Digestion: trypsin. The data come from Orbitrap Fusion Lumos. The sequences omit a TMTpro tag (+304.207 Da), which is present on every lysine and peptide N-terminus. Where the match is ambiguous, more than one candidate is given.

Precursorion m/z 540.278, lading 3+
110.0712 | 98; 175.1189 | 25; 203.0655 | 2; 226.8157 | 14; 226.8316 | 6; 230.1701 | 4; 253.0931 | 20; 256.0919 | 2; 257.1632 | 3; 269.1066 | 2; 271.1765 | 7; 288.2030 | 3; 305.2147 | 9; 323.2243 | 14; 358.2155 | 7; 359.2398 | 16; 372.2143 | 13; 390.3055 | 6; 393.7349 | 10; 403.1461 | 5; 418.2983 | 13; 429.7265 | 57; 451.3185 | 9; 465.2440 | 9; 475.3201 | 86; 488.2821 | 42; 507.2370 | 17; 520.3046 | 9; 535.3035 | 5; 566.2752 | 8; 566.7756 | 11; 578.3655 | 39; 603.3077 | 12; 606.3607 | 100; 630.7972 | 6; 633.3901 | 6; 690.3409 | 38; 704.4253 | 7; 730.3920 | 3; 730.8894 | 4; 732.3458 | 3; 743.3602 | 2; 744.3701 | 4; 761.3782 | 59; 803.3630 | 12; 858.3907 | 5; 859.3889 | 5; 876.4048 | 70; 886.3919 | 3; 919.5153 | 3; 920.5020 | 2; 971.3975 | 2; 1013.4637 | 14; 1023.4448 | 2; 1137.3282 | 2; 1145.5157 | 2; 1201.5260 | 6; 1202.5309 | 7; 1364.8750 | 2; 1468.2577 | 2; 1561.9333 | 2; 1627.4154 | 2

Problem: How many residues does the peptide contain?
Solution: Its length is 12 residues.

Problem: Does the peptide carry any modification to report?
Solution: No, there is none to report.

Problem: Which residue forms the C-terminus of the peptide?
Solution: Arginine, i.e. R.

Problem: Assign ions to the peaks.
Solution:
  175.12 y(1)
  288.20 y(2)
  359.24 y(3)
  488.28 y(4)
  603.31 y(5)
  690.34 y(6)
  761.38 y(7)
  876.40 y(8)
  1013.46 y(9)
  507.24 y(9)^2
  1201.53 y(11)
  418.30 b(1)
  475.32 b(2)
  606.36 b(3)
  372.21 b(4)^2
  429.73 b(5)^2
  465.24 b(6)^2
  566.28 b(8)^2
  630.80 b(9)^2
  271.18 y(2)-17
  858.39 y(8)-18
  390.31 a(1)
  578.37 a(3)
  203.07 int(SD)
  253.09 int(HD)
  269.11 int(MH)
  403.15 int(ASDE)
  110.07 immonium H
  305.21 intact tag
  566.78 b(8)^2 iso1
  859.39 y(8)-18 iso1
  1202.53 y(11) iso1

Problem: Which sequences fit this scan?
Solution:
#1 LGMHDASDEALR 99%

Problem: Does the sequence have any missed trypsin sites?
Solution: There are none.

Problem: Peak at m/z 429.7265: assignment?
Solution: The m/z 429.7265 peak is b(5)^2, meaning the first 5 residues (LGMHD), charge 2+.

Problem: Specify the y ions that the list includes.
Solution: y1, y2, y3, y4, y5, y6, y7, y8, y9 and y11.